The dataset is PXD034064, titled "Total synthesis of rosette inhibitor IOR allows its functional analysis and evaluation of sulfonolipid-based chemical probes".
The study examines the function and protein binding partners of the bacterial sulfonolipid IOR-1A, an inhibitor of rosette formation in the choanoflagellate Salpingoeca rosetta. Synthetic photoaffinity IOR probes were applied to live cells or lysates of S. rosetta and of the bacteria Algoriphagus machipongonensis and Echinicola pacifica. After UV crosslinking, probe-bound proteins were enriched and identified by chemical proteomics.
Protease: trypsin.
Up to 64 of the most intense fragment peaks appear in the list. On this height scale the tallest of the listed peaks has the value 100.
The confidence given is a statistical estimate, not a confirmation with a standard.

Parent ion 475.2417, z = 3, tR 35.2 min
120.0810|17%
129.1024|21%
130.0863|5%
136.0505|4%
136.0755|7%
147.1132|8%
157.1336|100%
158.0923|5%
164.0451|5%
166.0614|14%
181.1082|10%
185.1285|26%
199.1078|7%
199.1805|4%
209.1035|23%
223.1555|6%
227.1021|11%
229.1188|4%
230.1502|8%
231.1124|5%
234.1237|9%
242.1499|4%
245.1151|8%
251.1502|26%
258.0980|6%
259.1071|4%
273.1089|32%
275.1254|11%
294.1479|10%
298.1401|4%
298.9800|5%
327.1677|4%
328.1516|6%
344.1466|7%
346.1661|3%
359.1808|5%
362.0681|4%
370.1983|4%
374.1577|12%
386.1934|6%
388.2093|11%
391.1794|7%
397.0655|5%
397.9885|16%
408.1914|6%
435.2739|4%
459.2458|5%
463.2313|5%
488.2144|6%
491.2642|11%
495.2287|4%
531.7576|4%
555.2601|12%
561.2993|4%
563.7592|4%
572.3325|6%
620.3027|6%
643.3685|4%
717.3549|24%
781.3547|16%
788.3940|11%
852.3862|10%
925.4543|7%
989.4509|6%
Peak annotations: 147.1132 -> y1 | 294.1479 -> y2 | 408.1914 -> y3 | 555.2601 -> y4 | 781.3547 -> y6 | 391.1794 -> y6²⁺ | 852.3862 -> y7 | 989.4509 -> y8 | 495.2287 -> y8²⁺ | 563.7592 -> y9²⁺ | 620.3027 -> y10²⁺ | 185.1285 -> b2 | 435.2739 -> b4 | 572.3325 -> b5 | 643.3685 -> b6 | 129.1024 -> y1-H2O | 130.0863 -> y1-NH3 | 230.1502 -> y2-CH4SO | 491.2642 -> y4-CH4SO | 717.3549 -> y6-CH4SO | 359.1808 -> y6-CH4SO²⁺ | 788.3940 -> y7-CH4SO | 925.4543 -> y8-CH4SO | 463.2313 -> y8-CH4SO²⁺ | 531.7576 -> y9-CH4SO²⁺ | 157.1336 -> a2 | 298.1401 -> internal APE | 388.2093 -> internal IHH | 459.2458 -> internal IHHA | 488.2144 -> internal PEFN | 120.0810 -> immonium F
Proposed peptides:
1. AIIHHAPEFNM(+15.99)K (confidence 99%)
Mods: oxidation on M11
Elemental formula: C64H98N18O17S
Calculated monoisotopic mass: 1422.7078 Da
Precursor error: -3.2 ppm
Cleavages seen: 9 of 11
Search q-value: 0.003
Measured neutral mass: 1422.703 Da
Specificity: one end was not made by the enzyme